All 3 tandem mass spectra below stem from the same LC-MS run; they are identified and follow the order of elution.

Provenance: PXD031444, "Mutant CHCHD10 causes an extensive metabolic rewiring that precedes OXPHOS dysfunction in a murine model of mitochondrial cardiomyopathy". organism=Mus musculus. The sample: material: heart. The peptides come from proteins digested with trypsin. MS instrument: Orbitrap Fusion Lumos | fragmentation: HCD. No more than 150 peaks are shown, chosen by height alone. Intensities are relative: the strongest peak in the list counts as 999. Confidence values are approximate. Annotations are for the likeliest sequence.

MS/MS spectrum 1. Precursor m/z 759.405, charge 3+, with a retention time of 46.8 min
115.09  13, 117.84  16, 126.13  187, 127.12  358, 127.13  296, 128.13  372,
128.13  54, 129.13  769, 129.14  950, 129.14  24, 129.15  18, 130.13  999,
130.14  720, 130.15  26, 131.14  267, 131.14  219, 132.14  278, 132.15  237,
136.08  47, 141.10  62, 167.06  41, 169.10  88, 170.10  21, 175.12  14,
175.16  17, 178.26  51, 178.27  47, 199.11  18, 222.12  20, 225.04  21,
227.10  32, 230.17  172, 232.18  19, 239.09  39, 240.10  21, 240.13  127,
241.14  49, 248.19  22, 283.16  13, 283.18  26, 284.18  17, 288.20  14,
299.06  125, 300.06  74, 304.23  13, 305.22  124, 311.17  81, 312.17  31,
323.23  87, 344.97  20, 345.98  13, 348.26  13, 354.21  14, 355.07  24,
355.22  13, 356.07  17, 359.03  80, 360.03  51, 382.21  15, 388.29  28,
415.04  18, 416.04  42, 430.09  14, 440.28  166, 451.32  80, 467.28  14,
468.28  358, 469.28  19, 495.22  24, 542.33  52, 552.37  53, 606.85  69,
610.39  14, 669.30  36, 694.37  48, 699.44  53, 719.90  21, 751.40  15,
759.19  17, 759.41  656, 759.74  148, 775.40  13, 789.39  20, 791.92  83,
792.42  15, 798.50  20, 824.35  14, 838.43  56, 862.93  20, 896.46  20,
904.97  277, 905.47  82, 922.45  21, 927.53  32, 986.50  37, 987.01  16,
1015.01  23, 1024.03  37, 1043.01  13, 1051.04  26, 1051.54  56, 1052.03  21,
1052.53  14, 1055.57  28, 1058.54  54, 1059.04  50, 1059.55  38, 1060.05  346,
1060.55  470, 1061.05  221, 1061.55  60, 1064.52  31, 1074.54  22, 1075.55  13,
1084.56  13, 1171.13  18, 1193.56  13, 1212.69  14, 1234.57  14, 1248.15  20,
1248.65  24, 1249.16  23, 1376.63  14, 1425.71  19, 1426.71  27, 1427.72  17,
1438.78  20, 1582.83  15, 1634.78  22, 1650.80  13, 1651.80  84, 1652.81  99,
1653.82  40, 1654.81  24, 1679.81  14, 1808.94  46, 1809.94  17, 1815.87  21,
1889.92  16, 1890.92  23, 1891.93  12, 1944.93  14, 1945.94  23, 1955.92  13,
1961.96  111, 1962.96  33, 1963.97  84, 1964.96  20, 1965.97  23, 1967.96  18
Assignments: [(451.32, "y1 +K[TMTpro]"), (552.37, "y2 +T"), (699.44, "y3 +F"), (798.50, "y4 +V"), (542.33, "y6++ +RE"), (1212.69, "y7 +E"), (606.85, "y7++"), (1438.78, "y9 +PE"), (719.90, "y9++"), (1582.83, "y11 +GS"), (791.92, "y11++"), (1808.94, "y13 +PE"), (904.97, "y13++"), (468.28, "b1 +[TMTpro]-Y"), (694.37, "b3 +PE"), (751.40, "b4 +G"), (838.43, "b5 +S"), (1064.52, "b7 +PE"), (1193.56, "b8 +E"), (789.39, "b11++ +REV"), (862.93, "b12++ +F"), (896.46, "y13-NH3++"), (440.28, "a1"), (759.41, "precursor+++"), (136.08, "imm(Y)"), (305.22, "whole tag"), (126.13, "tag reporter"), (127.12, "tag reporter"), (127.13, "tag reporter"), (128.13, "tag reporter"), (128.13, "tag reporter"), (129.13, "tag reporter"), (129.14, "tag reporter"), (129.14, "tag reporter"), (130.13, "tag reporter"), (130.14, "tag reporter"), (130.15, "tag reporter"), (131.14, "tag reporter"), (131.14, "tag reporter"), (132.14, "tag reporter"), (132.15, "tag reporter"), (469.28, "b1 isotope"), (759.74, "precursor+++ isotope"), (792.42, "y11++ isotope"), (905.47, "y13++ isotope"), (1809.94, "y13 isotope")]
Likeliest peptide: [TMTpro]-YPEGSPEEREVFTK[TMTpro], 99%
Calculated monoisotopic mass: 2275.1982 Da | Matched intensity: 66% | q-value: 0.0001 | Observed mass: 2275.193 Da | Order not shown by the fragments: P2-E3, P6-E7, R9-E10

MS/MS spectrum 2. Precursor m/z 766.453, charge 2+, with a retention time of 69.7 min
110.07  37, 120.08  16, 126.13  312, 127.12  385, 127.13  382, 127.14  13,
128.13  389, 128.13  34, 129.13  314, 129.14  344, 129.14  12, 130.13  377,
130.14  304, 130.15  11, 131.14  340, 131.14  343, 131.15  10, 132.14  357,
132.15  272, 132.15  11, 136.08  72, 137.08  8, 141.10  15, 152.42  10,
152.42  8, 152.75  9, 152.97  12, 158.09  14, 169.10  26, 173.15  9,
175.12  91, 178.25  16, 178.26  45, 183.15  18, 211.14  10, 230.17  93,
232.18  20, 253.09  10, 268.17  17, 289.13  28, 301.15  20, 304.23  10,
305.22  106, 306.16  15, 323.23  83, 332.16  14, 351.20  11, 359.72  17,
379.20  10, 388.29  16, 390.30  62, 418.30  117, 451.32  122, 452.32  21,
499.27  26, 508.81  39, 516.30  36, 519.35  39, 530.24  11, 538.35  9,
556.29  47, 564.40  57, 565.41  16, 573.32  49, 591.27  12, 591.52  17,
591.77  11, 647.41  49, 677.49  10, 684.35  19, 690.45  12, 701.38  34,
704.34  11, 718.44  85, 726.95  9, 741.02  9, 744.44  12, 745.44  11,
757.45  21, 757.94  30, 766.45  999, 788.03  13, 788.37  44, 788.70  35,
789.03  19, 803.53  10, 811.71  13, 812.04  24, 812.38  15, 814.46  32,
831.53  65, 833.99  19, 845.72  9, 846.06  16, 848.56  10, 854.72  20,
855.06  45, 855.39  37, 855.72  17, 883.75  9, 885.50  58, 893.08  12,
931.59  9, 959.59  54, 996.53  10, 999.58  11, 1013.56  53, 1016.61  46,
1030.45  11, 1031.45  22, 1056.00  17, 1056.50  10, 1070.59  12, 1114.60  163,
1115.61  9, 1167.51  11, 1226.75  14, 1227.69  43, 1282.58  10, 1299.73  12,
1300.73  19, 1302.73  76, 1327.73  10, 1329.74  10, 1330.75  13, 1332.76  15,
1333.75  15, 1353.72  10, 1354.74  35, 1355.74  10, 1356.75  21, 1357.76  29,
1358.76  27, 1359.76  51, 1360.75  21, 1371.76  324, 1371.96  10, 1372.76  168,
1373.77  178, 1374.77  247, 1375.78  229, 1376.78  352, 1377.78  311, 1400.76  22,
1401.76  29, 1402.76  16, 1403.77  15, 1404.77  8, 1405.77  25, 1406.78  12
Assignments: [(175.12, "y1 +R"), (306.16, "y2 +M"), (516.30, "y4 +PL"), (573.32, "y5 +G"), (701.38, "y6 +Q"), (814.46, "y7 +L"), (885.50, "y8 +A"), (1013.56, "y9 +Q"), (1114.60, "y10 +T"), (418.30, "b1 +[TMTpro]-L"), (519.35, "b2 +T"), (647.41, "b3 +Q"), (718.44, "b4 +A"), (831.53, "b5 +L"), (959.59, "b6 +Q"), (1016.61, "b7 +G"), (1226.75, "b9 +PL"), (158.09, "y1-NH3"), (289.13, "y2-NH3"), (499.27, "y4-NH3"), (556.29, "y5-NH3"), (684.35, "y6-NH3"), (996.53, "y9-NH3"), (999.58, "b7-NH3"), (390.30, "a1"), (690.45, "a4"), (803.53, "a5"), (931.59, "a6"), (757.45, "precursor-H2O++"), (757.94, "precursor-NH3++"), (766.45, "precursor++"), (268.17, "GPL internal"), (301.15, "TQA internal"), (305.22, "whole tag"), (126.13, "tag reporter"), (127.12, "tag reporter"), (127.13, "tag reporter"), (127.14, "tag reporter"), (128.13, "tag reporter"), (128.13, "tag reporter"), (129.13, "tag reporter"), (129.14, "tag reporter"), (129.14, "tag reporter"), (130.13, "tag reporter"), (130.14, "tag reporter"), (130.15, "tag reporter"), (131.14, "tag reporter"), (131.14, "tag reporter"), (131.15, "tag reporter"), (132.14, "tag reporter"), (132.15, "tag reporter"), (132.15, "tag reporter"), (1115.61, "y10 isotope")]
Likeliest peptide: [TMTpro]-LTQALQGPLMR, 99%
Calculated monoisotopic mass: 1530.8877 Da | Matched intensity: 64% | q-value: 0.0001 | Observed mass: 1530.891 Da | Order not shown by the fragments: P8-L9

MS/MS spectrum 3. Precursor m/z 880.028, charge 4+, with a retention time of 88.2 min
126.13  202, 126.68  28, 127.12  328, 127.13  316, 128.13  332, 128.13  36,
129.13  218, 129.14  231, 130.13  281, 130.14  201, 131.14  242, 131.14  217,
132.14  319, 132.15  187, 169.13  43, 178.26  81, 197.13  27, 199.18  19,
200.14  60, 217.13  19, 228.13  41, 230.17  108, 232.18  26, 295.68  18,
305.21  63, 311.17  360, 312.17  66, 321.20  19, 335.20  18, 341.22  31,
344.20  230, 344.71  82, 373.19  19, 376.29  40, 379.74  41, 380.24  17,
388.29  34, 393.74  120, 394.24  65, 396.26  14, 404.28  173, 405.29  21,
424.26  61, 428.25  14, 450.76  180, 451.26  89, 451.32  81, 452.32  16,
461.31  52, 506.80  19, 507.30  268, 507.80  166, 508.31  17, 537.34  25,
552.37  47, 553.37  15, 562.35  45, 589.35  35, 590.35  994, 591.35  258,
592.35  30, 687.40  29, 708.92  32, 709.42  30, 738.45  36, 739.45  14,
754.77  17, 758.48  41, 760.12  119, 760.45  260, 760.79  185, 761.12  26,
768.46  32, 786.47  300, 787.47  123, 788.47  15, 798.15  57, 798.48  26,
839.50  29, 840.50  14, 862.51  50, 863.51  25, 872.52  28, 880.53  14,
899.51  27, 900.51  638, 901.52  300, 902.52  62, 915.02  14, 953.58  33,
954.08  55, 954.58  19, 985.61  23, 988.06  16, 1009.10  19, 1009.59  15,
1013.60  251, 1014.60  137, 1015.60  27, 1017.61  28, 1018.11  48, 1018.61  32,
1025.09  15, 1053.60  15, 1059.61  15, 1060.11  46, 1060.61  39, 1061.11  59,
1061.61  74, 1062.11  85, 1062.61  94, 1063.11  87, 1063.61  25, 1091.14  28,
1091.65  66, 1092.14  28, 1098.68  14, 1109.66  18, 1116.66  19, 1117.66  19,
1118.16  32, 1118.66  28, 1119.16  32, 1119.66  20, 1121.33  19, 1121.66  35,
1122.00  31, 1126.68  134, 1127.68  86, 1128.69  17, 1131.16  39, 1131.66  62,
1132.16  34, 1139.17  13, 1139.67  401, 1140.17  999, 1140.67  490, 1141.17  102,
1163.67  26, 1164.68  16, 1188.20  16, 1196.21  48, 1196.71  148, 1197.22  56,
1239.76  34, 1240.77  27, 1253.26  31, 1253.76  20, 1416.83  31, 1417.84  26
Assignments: [(451.32, "y1 +K[TMTpro]"), (552.37, "y2 +T"), (738.45, "y3 +W"), (839.50, "y4 +T"), (1163.67, "y7 +PQV"), (1416.83, "y9 +PR"), (708.92, "y9++"), (953.58, "y11++ +GK[TMTpro]"), (1017.61, "y12++ +Q"), (1091.14, "y13++ +F"), (1139.67, "y14++ +P"), (760.12, "y14+++"), (1196.21, "y15++ +I"), (404.28, "b1 +[TMTpro]-V"), (461.31, "b2 +G"), (590.35, "b3 +E"), (687.40, "b4 +P"), (786.47, "b5 +V"), (900.51, "b6 +N"), (1013.60, "b7 +L"), (1126.68, "b8 +L"), (1239.76, "b9 +I"), (1009.10, "y12-NH3++"), (1131.16, "y14-NH3++"), (768.46, "b5-H2O"), (1109.66, "b8-NH3"), (376.29, "a1"), (562.35, "a3"), (758.48, "a5"), (872.52, "a6"), (985.61, "a7"), (1098.68, "a8"), (169.13, "PV-CO internal"), (197.13, "PV internal"), (200.14, "NL-CO internal"), (228.13, "NL internal"), (311.17, "PVN internal"), (341.22, "NLL internal"), (373.19, "PFQ internal"), (424.26, "PVNL internal"), (537.34, "PVNLL internal"), (862.51, "PFQGK[TMTpro] internal"), (305.21, "whole tag"), (126.13, "tag reporter"), (127.12, "tag reporter"), (127.13, "tag reporter"), (128.13, "tag reporter"), (128.13, "tag reporter"), (129.13, "tag reporter"), (129.14, "tag reporter"), (130.13, "tag reporter"), (130.14, "tag reporter"), (131.14, "tag reporter"), (131.14, "tag reporter"), (132.14, "tag reporter"), (132.15, "tag reporter"), (312.17, "PVN internal isotope"), (405.29, "b1 isotope"), (452.32, "y1 isotope"), (553.37, "y2 isotope"), (591.35, "b3 isotope"), (592.35, "b3 2nd isotope"), (709.42, "y9++ isotope"), (739.45, "y3 isotope"), (760.45, "y14+++ isotope"), (760.79, "y14+++ 2nd isotope"), (761.12, "y14+++ 3rd isotope"), (787.47, "b5 isotope"), (788.47, "b5 2nd isotope"), (840.50, "y4 isotope"), (863.51, "PFQGK[TMTpro] internal isotope"), (901.52, "b6 isotope"), (902.52, "b6 2nd isotope"), (954.08, "y11++ isotope"), (954.58, "y11++ 2nd isotope"), (1009.59, "y12-NH3++ isotope"), (1014.60, "b7 isotope"), (1015.60, "b7 2nd isotope"), (1018.11, "y12++ isotope"), (1018.61, "y12++ 2nd isotope"), (1091.65, "y13++ isotope"), (1092.14, "y13++ 2nd isotope"), (1127.68, "b8 isotope"), (1128.69, "b8 2nd isotope"), (1131.66, "y14-NH3++ isotope"), (1132.16, "y14-NH3++ 2nd isotope"), (1140.17, "y14++ isotope"), (1140.67, "y14++ 2nd isotope"), (1141.17, "y14++ 3rd isotope"), (1164.68, "y7 isotope"), (1417.84, "y9 isotope")]
Likeliest peptide: [TMTpro]-VGEPVNLLIPFQGK[TMTpro]PRPQVTWTK[TMTpro], 99%
Calculated monoisotopic mass: 3516.0802 Da | Matched intensity: 79% | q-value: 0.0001 | Observed mass: 3516.083 Da | Order not shown by the fragments: G13-K14, P15-R16, P17-V19